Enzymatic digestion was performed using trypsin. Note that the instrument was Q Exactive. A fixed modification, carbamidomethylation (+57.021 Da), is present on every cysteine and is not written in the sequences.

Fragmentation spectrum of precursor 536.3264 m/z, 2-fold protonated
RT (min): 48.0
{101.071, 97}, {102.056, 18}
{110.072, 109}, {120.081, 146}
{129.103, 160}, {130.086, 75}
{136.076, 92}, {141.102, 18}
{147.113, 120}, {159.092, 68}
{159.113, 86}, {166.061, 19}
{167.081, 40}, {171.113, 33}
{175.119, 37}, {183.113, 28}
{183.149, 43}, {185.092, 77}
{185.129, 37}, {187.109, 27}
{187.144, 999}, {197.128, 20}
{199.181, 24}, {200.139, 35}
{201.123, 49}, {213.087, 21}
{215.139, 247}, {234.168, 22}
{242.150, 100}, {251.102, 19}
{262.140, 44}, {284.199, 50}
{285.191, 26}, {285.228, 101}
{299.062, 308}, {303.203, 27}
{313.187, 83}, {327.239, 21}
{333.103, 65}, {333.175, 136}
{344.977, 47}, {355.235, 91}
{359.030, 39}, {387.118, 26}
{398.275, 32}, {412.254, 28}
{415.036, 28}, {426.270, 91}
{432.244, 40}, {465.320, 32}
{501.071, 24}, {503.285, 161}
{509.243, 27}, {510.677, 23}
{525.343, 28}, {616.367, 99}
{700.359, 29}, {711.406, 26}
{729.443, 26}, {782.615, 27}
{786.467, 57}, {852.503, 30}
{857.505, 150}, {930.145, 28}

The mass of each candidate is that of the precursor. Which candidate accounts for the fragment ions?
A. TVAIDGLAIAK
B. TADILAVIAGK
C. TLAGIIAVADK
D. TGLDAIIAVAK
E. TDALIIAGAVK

TLAGIIAVADK, labeled C.

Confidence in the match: 99%
Peaks accounted for: y(1) at 147.11, y(2) at 262.14, y(3) at 333.18, y(4) at 432.24, y(5) at 503.29, y(6) at 616.37, y(7) at 729.44, y(8) at 786.47, y(9) at 857.51, b(2) at 215.14, y(1)-H2O at 129.10, y(1)-NH3 at 130.09, b(2)-H2O at 197.13, a(2) at 187.14, int(GI) at 171.11, int(LA) at 185.13, int(LAG) at 242.15, int(GII) at 284.20, int(LAGI) at 355.24